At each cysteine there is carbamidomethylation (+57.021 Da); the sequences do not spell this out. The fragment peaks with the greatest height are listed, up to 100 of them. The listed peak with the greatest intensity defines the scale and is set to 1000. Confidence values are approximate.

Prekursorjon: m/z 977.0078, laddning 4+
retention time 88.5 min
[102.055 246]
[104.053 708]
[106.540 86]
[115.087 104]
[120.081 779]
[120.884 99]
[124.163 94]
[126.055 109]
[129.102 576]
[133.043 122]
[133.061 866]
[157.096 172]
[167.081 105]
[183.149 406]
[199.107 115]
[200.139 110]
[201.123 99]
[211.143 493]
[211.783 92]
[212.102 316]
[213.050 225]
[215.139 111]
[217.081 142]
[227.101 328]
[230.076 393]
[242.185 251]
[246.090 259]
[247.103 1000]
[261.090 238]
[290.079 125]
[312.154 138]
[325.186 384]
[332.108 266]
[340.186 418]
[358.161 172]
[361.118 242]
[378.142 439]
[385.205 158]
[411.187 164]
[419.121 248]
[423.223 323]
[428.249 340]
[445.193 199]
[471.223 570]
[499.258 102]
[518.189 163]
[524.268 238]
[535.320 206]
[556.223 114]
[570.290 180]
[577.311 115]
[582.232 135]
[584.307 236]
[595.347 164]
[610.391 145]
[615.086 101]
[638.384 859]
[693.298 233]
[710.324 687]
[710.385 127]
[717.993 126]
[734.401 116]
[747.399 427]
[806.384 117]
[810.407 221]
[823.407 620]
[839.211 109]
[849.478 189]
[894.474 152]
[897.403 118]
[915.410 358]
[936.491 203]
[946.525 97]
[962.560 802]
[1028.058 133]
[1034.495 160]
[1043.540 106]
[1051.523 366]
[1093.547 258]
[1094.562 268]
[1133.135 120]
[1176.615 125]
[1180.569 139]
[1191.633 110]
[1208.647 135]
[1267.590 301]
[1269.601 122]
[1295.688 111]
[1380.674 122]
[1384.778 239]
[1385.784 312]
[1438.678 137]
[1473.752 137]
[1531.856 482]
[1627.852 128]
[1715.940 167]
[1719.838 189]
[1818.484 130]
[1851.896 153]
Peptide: AKDIPIPNLPPLDFPSPELPLMELSEDILKGFMNN 0.99
Modifications: none; Elemental formula: C179H282N40O53S2; Theoretical neutral mass: 3904.0042 Da; Observed mass: 3904.002 Da
Peak identities:
| m/z | ion |
|---|---|
| 247.103 | y2 |
| 133.061 | y1 |
| 638.384 | b6 |
| 962.560 | b9 |
| 120.081 | immonium F |
| 104.053 | immonium M |
| 710.324 | y6 |
| 823.407 | y7 |
| 471.223 | int. PLME |
| 211.143 | int. IP |
| 1531.856 | b14 |
| 378.142 | y3 |
| 340.186 | int. PEL |
| 183.149 | int. IP-CO |
| 230.076 | y2-NH3 |
| 325.186 | int. IPN |
| 1051.523 | y9 |
| 428.249 | b4 |
| 227.101 | int. PE |
| 423.223 | int. PPLD |
| 212.102 | int. PN |
| 1385.784 | b13 iso1 |
| 1267.590 | y11 |
| 332.108 | int. SED |
| 246.090 | int. MN |
| 242.185 | int. LK |
| 102.055 | immonium E |
| 361.118 | y3-NH3 |
| 1384.778 | b13 |
| 261.090 | int. ME |
| 524.268 | int. PSPEL |
| 584.307 | int. PLMEL |
| 693.298 | y6-NH3 |
| 535.320 | int. PIPNL |
| 936.491 | y8 |
| 445.193 | int. LSED |
| 849.478 | b8 |
| 570.290 | int. PPLDF |
| 358.161 | int. EDI |
| 1715.940 | b16 |
| 411.187 | int. PSPE |
| 1034.495 | y9-NH3 |
| 610.391 | a6 |
| 217.081 | int. SE |
| 1180.569 | y10 |
| 582.232 | y5 |
| 1028.058 | b19 2+ |
| 1176.615 | b32 3+ |
| 1380.674 | y12 |
| 1133.135 | b21 2+ |
| 806.384 | y7-NH3 |
| 199.107 | int. PE-CO |
| 200.139 | b2 |
| 201.123 | int. LS |

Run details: Organism(s): Homo sapiens. The study maps proteins near β-catenin (CTNNB1) in 293T cells by proximity biotinylation. BioID-tagged β-catenin was compared with a BioID-only control after 18 h of biotin labelling. N- and C-terminal TurboID fusions were compared with a TurboID-only control after 0.5 h and 3 h of labelling. Proteolysis: trypsin. Acquired on LTQ Orbitrap Velos with HCD.